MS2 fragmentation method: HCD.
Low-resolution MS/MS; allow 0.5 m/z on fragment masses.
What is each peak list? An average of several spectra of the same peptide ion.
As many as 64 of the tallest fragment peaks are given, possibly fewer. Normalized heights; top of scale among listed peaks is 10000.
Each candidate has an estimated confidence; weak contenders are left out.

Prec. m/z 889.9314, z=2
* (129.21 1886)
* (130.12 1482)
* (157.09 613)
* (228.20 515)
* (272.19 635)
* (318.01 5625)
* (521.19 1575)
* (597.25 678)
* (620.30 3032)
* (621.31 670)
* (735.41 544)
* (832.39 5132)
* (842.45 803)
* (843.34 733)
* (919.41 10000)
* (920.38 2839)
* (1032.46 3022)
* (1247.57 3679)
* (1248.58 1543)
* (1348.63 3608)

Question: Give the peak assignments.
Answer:
ion	m/z
y_5	521.19
y_6 +V	620.30
y_7 +D	735.41
y_8 +P	832.39
y_9 +S	919.41
y_10 +I	1032.46
y_12 +TN	1247.57
y_13 +T	1348.63
b_2 +DW[Oxidation]	318.01
y_1-H2O	157.09
b_7-H2O	842.45
y_6 isotope	621.31
y_9 isotope	920.38
y_12 isotope	1248.58

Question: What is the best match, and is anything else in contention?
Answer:
* DW[Oxidation]LTTNISPDVASSTR - very strong, 99%

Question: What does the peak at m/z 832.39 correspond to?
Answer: At m/z 832.39 the ion is y_8, which denotes the last 8 residues (PDVASSTR), charge 1+.

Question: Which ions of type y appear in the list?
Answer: y5, y6, y7, y8, y9, y10, y12 and y13.

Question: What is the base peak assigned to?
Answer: The ion at m/z 919.41 is y_9, corresponding to the last 9 residues (SPDVASSTR), charge 1+.